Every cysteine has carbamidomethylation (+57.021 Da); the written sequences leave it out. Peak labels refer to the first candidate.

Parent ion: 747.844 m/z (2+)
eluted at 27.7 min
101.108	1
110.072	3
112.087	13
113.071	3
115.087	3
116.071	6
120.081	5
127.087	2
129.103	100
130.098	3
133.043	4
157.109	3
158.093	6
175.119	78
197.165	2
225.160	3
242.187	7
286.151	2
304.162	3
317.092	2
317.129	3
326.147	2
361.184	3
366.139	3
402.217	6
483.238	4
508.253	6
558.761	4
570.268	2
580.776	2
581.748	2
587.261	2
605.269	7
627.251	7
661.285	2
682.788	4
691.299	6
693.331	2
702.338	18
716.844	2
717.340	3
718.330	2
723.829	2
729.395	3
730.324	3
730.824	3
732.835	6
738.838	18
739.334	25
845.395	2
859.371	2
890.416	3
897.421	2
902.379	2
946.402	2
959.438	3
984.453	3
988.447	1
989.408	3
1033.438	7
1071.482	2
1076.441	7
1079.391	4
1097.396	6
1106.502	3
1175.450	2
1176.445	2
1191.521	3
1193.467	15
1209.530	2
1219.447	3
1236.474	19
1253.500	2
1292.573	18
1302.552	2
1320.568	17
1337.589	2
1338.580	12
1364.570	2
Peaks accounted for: nothing assigned
Top hit: unknown
Neutral mass: 1493.673 Da

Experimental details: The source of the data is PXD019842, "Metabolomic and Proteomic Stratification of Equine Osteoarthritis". Organism of origin: Equus caballus. The sample: material: synovial fluid; extract: native (no depletion). Protein cleavage by trypsin. Instrument used: Q Exactive.